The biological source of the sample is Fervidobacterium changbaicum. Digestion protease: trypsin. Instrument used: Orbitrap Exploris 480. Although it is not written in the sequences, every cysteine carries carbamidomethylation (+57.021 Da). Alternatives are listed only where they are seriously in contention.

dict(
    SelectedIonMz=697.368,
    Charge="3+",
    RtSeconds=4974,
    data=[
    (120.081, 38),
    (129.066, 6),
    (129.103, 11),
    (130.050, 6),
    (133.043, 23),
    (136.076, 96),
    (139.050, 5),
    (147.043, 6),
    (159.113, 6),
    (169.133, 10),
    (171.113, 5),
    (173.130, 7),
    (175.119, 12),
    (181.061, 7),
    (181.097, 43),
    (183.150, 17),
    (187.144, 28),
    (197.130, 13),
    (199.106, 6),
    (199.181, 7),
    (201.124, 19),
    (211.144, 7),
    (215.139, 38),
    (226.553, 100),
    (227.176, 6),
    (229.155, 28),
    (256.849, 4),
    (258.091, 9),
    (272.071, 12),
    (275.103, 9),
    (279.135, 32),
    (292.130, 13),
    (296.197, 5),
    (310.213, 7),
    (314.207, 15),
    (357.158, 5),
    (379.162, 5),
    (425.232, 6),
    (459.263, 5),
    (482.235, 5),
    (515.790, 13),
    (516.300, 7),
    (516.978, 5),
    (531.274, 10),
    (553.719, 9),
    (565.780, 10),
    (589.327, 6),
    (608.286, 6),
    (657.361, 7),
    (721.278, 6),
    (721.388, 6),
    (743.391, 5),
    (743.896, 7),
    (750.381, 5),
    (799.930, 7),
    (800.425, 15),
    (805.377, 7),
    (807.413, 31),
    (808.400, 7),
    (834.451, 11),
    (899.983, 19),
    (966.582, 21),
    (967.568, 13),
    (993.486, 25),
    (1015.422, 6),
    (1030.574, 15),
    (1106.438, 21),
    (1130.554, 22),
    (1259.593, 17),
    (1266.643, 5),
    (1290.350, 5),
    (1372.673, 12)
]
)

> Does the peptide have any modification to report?
Nope.

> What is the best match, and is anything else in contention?
YQSILLLEHWGYQANVR
Confidence: 0.99

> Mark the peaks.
{"y1": 175.119, "y4": 459.263, "y6": 750.381, "y7": 807.413, "y8": 993.486, "y9": 1130.554, "y9++": 565.780, "y10": 1259.593, "y11": 1372.673, "y12++": 743.391, "y13++": 799.930, "y15++": 899.983, "b2": 292.130, "b3": 379.162, "b2-NH3": 275.103, "b10-NH3": 1266.643, "int(SIL-H2O)": 296.197, "int(SIL)": 314.207, "immonium Y": 136.076, "y12++ isotope": 743.896}

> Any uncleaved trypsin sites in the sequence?
None.

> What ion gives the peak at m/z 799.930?
m/z 799.930 is assigned as y13++, that is, the last 13 residues (LLLEHWGYQANVR), charge 2+.

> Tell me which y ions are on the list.
y1, y4, y6, y7, y8, y9, y10, y11, y12, y13 and y15.